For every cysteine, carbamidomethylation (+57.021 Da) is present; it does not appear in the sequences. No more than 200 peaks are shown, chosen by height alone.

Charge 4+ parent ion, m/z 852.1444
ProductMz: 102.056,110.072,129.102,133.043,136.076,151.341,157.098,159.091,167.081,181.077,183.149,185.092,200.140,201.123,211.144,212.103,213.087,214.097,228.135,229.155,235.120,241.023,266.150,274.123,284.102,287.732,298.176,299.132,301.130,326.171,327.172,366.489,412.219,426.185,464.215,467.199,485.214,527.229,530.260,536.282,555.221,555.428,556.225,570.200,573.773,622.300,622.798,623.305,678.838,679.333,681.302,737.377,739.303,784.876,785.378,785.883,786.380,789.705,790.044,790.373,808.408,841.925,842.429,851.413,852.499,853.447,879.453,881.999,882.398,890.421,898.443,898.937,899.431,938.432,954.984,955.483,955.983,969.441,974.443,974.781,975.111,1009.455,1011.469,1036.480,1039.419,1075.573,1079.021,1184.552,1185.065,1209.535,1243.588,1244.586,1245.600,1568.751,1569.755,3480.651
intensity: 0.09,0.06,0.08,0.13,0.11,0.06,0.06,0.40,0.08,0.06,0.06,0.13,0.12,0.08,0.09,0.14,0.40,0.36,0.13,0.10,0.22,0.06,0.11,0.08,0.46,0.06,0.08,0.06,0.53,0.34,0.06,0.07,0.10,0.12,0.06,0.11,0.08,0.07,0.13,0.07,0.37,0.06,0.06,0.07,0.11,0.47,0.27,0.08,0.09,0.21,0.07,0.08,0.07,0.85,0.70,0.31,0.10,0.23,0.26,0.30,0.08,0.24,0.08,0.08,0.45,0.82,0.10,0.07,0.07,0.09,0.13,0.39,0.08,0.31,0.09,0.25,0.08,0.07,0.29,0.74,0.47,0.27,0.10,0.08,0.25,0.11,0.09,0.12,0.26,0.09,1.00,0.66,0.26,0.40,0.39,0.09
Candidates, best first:
* WNPSPPACEPNSCINLPDIPHASWETYPR (prob. 90%)
Formula: C151H217N41O46S2
Precursor error: +4.2 ppm
Explained intensity: 68%
Backbone bonds with an ion: 11 of 28
From protein: C4b-binding protein alpha chain (C4BPA, P04003)
Organism: Homo sapiens
Order not fixed by the main ion series: W1-N2, P3-S4, P5-E9, P10-C13, N15-L16, P17-D18, H21-A22, S23-E25, T26-R29
Annotated peaks: 536.282 (y4), 938.432 (y7), 573.773 (y9^2), 1243.588 (y10), 622.300 (y10^2), 678.838 (y11^2), 1568.751 (y13), 784.876 (y13^2), 898.443 (y15^2), 954.984 (y16^2), 789.705 (y20^3), 974.443 (y25^3), 301.130 (b2), 485.214 (b4), 1039.419 (b9), 284.102 (b2-NH3), 467.199 (b4-H2O), 157.098 (internal PS-CO), 167.081 (internal PS-H2O), 183.149 (internal LP-CO), 185.092 (internal PS), 200.140 (internal IN-CO), 211.144 (internal LP), 212.103 (internal NP), 213.087 (internal PD), 228.135 (internal IN), 235.120 (internal PH), 266.150 (internal PPA), 274.123 (internal CI), 299.132 (internal NPS), 326.171 (internal LPD), 555.221 (internal PPACE), 102.056 (imm E), 110.072 (imm H), 133.043 (imm C(cam)), 136.076 (imm Y), 159.091 (imm W), 327.172 (internal LPD M+1), 556.225 (internal PPACE M+1), 622.798 (y10^2 M+1), 623.305 (y10^2 M+2), 785.378 (y13^2 M+1), 785.883 (y13^2 M+2), 786.380 (y13^2 M+3), 790.044 (y20^3 M+1), 790.373 (y20^3 M+2), 974.781 (y25^3 M+1), 975.111 (y25^3 M+2), 1244.586 (y10 M+1), 1245.600 (y10 M+2), 1569.755 (y13 M+1)

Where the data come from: Derived from Homo sapiens. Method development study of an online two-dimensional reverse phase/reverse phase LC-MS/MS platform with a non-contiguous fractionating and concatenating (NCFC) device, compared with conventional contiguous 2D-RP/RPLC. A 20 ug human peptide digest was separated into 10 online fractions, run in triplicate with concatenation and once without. Sample details: fraction: 10. enzyme=trypsin. The experiment used HCD for fragmentation.